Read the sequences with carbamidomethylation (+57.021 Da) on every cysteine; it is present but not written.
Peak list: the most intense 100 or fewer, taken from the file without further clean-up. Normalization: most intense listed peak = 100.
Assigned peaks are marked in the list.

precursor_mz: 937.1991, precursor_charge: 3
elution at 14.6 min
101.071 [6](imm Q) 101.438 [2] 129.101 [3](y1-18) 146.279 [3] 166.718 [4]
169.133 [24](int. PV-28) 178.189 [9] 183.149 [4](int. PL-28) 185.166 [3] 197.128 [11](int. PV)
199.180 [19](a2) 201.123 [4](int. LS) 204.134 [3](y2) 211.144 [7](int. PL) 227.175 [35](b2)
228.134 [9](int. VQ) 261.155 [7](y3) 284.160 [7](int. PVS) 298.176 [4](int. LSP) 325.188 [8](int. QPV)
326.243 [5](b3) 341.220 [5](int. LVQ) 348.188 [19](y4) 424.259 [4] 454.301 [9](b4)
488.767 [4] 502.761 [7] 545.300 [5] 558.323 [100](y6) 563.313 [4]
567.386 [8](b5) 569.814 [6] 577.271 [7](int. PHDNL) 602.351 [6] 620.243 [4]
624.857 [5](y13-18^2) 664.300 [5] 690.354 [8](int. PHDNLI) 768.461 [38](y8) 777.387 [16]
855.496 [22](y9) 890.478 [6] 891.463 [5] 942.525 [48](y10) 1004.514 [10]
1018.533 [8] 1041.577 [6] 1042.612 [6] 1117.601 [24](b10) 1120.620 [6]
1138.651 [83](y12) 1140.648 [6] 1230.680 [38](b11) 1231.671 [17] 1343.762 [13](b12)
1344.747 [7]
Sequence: ILVQLSPHDNLILSQPVSSPLPLSGGK
Reliability: 99%
Calculated mass: 2808.5749 Da
Precursor mass error: +0.2 ppm
Matched intensity: 79%
Cleavages seen: 15 of 26
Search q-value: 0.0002

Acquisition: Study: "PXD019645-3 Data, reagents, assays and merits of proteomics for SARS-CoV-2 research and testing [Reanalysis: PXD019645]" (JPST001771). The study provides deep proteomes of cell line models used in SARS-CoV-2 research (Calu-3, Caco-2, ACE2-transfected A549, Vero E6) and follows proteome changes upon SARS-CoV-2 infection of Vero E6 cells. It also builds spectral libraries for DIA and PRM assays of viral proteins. Enzymatic digestion was performed using trypsin. The experiment used Orbitrap Fusion Lumos as its mass spectrometer.